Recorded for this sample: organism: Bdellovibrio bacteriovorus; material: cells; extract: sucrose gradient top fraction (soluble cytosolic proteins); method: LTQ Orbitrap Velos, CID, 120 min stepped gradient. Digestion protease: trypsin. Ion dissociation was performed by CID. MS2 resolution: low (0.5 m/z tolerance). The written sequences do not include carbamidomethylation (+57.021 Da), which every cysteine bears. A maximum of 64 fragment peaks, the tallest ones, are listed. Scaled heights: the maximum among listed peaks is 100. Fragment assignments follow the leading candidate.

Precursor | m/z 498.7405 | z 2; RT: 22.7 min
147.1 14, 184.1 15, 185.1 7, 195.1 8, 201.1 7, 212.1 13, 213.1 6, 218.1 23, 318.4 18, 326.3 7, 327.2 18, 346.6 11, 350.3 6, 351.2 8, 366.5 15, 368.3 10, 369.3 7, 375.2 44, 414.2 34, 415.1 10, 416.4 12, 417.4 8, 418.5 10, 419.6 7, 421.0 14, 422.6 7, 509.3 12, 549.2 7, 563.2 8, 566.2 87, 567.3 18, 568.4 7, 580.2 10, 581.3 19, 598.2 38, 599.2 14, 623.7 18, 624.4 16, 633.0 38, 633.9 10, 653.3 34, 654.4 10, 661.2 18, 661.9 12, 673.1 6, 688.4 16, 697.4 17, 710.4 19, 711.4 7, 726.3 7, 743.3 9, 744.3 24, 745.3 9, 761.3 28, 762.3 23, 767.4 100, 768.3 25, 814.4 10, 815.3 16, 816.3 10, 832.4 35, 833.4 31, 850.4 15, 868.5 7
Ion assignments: 147.1: y1+ | 218.1: y2+ | 509.3: y4+ | 566.2: y5+ | 653.3: y6+ | 710.4: y7+ | 767.4: y8+ | 868.5: y9+ | 850.4: b9+ | 201.1: y2-NH3+ | 549.2: y5-NH3+ | 212.1: b2-H2O+ | 326.3: b4-H2O+ | 414.2: b5-NH3+ | 598.2: b7-H2O+ | 761.3: b8-H2O+ | 832.4: b9-H2O+ | 327.2: b4-NH3+ or y6++ | 415.1: b5-NH3+ 13C | 567.3: y5+ 13C | 599.2: b7-H2O+ 13C | 654.4: y6+ 13C | 711.4: y7+ 13C | 768.3: y8+ 13C
Ranking:
1) QTGGSGQYAK [very strong, 99%]
Molecular formula: C41H65N13O16
Matched intensity: 52%
Bond coverage: 8 of 9
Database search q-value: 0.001
Protein's organism: Bdellovibrio bacteriovorus
Neutral mass: 995.466 Da
Stretches of unproven order: Q7-Y8